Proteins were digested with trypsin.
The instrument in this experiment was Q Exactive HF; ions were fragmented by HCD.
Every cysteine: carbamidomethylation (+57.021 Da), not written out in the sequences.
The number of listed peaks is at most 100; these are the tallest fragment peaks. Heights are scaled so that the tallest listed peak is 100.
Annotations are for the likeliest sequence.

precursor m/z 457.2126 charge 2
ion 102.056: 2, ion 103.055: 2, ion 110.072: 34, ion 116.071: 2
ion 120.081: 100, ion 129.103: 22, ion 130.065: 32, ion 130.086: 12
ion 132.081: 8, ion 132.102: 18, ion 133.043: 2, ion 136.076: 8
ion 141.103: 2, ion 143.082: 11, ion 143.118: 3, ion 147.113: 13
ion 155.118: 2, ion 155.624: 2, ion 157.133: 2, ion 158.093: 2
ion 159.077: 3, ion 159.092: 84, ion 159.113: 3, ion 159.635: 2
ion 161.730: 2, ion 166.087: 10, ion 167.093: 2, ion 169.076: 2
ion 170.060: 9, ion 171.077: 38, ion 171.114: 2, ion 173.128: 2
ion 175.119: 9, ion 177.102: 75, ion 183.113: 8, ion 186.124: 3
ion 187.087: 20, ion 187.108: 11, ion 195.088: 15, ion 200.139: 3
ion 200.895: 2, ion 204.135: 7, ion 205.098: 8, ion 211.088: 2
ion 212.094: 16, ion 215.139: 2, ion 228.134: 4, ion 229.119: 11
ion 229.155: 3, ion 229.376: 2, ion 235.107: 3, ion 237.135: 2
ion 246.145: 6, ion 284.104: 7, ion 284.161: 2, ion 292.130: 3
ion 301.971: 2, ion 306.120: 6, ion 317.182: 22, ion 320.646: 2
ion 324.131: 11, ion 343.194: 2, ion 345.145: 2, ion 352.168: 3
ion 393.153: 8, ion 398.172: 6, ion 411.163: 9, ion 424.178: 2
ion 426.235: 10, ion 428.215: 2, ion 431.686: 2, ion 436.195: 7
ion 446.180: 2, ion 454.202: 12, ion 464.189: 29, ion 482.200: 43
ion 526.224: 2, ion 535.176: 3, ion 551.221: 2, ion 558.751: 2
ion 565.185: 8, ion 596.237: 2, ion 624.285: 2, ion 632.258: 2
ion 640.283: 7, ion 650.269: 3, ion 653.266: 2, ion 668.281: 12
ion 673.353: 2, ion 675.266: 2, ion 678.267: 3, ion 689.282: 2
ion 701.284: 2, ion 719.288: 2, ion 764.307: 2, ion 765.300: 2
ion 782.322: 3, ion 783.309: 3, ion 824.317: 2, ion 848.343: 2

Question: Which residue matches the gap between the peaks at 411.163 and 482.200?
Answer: Gap of 71.037 observed, consistent with residue mass 71.037 for alanine (A).

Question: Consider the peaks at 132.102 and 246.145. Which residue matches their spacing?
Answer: The residue mass of asparagine (N) is 114.043, which matches the gap of 114.043.

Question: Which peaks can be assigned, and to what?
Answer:
- 132.102: y1
- 246.145: y2
- 195.088: b2
- 324.131: b3
- 411.163: b4
- 482.200: b5
- 668.281: b6
- 782.322: b7
- 228.134: y2-H2O
- 229.119: y2-NH3
- 306.120: b3-H2O
- 393.153: b4-H2O
- 464.189: b5-H2O
- 650.269: b6-H2O
- 764.307: b7-H2O
- 765.300: b7-NH3
- 167.093: a2
- 454.202: a5
- 640.283: a6
- 102.056: imm E
- 110.072: imm H
- 159.092: imm W

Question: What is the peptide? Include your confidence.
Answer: HGESAWNL
Match probability: 99%
Lower-ranked matches: none

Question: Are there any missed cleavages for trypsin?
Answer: Zero.